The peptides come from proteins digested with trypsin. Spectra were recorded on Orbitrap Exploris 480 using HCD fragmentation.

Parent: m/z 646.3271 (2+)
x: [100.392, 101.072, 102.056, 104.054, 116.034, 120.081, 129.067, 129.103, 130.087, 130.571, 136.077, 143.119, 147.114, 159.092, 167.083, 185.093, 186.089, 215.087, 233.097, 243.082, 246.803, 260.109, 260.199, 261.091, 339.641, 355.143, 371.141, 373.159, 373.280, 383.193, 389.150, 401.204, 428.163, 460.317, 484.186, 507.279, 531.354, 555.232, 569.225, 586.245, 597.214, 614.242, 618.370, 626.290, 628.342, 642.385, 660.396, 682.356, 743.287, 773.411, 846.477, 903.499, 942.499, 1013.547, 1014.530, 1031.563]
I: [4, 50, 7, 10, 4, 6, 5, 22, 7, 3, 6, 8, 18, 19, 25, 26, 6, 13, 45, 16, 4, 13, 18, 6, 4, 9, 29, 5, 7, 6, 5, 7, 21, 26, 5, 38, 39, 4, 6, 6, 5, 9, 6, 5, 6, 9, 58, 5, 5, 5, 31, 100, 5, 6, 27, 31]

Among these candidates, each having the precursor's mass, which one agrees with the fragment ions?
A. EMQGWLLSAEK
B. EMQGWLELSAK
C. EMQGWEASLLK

The answer is C. The counts of b and y ions that match are 7 for A, 7 for B and 11 for C.

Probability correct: 99%
Interpreted peaks:
147.114  y1
260.199  y2
373.280  y3
460.317  y4
531.354  y5
660.396  y6
846.477  y7
903.499  y8
1031.563  y9
261.091  b2
389.150  b3
129.103  y1-H2O
130.087  y1-NH3
642.385  y6-H2O
1013.547  y9-H2O
1014.530  y9-NH3
507.279  y9-H2O^2
243.082  b2-H2O
371.141  b3-H2O
428.163  b4-H2O
614.242  b5-H2O
743.287  b6-H2O
102.056  a1
233.097  a2
186.089  internal-QG
260.109  internal-MQ
401.204  internal-EASL
101.072  imm. Q
104.054  imm. M
159.092  imm. W